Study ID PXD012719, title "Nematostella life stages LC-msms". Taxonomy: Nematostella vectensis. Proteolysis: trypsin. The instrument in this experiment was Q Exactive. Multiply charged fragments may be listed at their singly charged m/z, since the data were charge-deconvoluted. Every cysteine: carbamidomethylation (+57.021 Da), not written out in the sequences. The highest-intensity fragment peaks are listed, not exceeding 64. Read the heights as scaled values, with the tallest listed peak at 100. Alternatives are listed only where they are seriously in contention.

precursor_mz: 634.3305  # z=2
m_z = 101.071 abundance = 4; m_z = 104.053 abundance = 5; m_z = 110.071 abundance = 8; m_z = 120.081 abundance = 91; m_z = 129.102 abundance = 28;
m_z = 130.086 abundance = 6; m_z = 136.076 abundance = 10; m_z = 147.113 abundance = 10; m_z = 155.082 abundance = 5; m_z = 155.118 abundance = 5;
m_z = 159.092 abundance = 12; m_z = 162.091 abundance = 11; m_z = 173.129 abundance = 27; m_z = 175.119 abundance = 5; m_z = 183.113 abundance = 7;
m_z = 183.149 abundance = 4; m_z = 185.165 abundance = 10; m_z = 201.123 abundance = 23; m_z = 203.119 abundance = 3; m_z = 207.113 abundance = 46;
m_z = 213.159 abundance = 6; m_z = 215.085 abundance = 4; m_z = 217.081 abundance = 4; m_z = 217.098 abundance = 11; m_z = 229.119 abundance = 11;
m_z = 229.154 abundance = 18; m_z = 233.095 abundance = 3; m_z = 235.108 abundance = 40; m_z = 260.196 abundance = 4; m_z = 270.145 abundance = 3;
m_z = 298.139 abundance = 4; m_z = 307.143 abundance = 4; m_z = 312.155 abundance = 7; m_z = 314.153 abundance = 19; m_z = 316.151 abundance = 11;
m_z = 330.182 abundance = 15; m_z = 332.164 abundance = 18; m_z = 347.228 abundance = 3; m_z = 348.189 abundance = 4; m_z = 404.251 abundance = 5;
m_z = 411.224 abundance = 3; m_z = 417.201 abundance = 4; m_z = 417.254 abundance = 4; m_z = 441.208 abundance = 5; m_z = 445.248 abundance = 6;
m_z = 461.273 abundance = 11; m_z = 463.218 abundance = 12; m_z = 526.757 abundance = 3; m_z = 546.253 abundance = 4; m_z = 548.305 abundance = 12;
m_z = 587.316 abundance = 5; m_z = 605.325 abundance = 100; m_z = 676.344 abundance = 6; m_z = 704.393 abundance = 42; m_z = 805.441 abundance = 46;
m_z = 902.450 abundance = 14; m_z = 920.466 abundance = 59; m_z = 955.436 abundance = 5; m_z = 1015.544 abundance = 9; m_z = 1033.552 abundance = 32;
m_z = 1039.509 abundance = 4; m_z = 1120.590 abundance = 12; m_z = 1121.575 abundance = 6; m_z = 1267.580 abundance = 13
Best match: FSLDTVGSGGSIK
Probability correct: 0.99
PTMs: none; Mass error: +0.7 ppm; Explained intensity: 76%; Measured neutral mass: 1266.646 Da
Annotation:
120.08,Imm-F
129.10,y1-18
130.09,y1-17
147.11,y1
173.13,internal SL-28
183.11,internal SL-18
201.12,internal SL
207.11,a2
217.08,internal DT
217.10,b2-18
229.12,internal LD
235.11,b2
260.20,y2
298.14,internal SLD-18
316.15,internal SLD
330.18,b3-18
347.23,y3
348.19,b3
404.25,y4
417.20,internal SLDT
461.27,y5
463.22,b4
546.25,b5-18
548.31,y6
587.32,y7-18
605.33,y7
704.39,y8
805.44,y9
902.45,y10-18
920.47,y10
1015.54,y11-18
1033.55,y11
1120.59,y12